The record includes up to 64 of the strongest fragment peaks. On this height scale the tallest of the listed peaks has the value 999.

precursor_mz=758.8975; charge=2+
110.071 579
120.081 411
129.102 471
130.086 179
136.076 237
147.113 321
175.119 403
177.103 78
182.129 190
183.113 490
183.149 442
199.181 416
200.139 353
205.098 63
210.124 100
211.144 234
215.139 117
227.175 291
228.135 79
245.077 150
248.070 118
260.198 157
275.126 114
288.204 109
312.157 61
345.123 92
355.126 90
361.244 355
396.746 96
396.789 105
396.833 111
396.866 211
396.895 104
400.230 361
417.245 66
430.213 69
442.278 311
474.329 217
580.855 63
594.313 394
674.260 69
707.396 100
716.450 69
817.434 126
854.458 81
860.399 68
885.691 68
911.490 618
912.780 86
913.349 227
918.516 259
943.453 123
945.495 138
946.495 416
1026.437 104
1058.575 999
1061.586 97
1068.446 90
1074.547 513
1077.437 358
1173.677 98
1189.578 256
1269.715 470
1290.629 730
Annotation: 175.119 [y1]; 400.230 [y3]; 594.313 [y5]; 707.396 [y6]; 854.458 [y7]; 911.490 [y8]; 1074.547 [y9]; 1189.578 [y10]; 1290.629 [y11]; 227.175 [b2]; 199.181 [a2]; 110.071 [H immonium]; 120.081 [F immonium]; 136.076 [Y immonium]
Potential peptides:
- ILTDYGFIGHPQR | 0.99
Modifications: none
Elemental formula: C70H105N19O19
Precursor mass error: -2.0 ppm
Intensity explained: 36%
Protein: NADH dehydrogenase [ubiquinone] iron-sulfur protein 3, mitochondrial (A0A3Q0KJ51)
Position in protein: 178-190
Protein's organism: Schistosoma mansoni
Measured neutral mass: 1515.780 Da

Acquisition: The origin of the sample is Schistosoma mansoni. Experimental condition: material: esophageal fragment; time: adult, 45 days after mouse infection. Digestion: trypsin.